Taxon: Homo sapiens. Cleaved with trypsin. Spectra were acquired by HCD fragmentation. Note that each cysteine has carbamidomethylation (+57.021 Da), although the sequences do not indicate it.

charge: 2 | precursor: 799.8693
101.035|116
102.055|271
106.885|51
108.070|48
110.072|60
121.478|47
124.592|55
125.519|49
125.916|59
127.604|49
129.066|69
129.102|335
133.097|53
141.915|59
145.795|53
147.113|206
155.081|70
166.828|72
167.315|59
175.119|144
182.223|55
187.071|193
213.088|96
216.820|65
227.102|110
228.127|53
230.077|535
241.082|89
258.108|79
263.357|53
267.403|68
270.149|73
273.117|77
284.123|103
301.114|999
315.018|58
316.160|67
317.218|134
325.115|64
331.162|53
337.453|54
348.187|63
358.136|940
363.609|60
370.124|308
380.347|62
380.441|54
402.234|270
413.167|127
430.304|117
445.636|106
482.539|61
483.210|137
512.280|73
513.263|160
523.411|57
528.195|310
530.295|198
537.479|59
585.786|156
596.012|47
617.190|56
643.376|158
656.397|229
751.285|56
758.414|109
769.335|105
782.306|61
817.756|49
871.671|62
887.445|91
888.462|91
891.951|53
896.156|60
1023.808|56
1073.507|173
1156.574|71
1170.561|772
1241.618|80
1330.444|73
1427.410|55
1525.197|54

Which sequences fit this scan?
1. (carb)-GEAGAPGEEDIQGPTK [0.99]

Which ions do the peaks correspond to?
ion	m/z
b_1	101.04
immonium E	102.06
internal AG	129.07
y_1-H2O	129.10
y_1	147.11
internal PG	155.08
internal GE	187.07
b_2	230.08
internal EAG	258.11
a_3	273.12
internal PGE	284.12
b_3	301.11
b_4	358.14
y_4	402.23
internal PGEE	413.17
y_5-H2O	512.28
y_5-NH3	513.26
internal PGEED	528.20
y_5	530.30
y_11²⁺	585.79
y_6	643.38
y_8	887.45
y_10	1073.51
y_11	1170.56

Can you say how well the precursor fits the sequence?
The calculated value is m/z 799.8683, and the resulting error is +1.3 ppm.